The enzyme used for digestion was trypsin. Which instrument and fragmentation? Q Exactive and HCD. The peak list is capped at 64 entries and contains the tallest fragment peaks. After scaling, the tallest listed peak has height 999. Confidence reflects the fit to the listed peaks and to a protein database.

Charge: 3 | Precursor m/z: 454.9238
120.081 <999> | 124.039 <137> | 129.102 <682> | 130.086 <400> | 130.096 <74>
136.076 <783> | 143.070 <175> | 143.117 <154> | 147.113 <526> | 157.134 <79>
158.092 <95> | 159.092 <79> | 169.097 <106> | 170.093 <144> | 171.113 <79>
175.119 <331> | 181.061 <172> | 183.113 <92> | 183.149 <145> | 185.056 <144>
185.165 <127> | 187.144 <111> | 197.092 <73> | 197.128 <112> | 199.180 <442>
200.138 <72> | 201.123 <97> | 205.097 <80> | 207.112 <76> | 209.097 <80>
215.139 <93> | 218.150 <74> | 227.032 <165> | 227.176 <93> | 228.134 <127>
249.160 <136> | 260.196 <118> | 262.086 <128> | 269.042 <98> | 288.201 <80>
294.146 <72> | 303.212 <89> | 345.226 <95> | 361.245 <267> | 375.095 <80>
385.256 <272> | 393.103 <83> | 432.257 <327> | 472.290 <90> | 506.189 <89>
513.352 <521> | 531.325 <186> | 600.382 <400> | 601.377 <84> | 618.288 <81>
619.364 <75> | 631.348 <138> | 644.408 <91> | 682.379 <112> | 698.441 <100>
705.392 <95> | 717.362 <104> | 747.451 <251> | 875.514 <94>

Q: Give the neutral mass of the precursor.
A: In daltons, 1361.750, from (m/z − 1.00728) × 3.

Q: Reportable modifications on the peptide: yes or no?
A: Yes, the peptide bears oxidation on M4.

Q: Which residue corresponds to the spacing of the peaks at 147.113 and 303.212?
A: The step is 156.099; arginine (R) has residue mass 156.101 and matches it.

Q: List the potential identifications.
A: ILNM[Oxidation]QFSPIRK
Confidence: 99%

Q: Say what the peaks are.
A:
imm F	120.081
y1-H2O	129.102
y1-NH3	130.086
y1	147.113
a2	199.180
y3-NH3^2+	200.138
b2	227.176
y2	303.212
y4	513.352
y5	600.382
y6	747.451
y7	875.514

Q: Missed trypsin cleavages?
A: 1, on the C-terminal side of R10.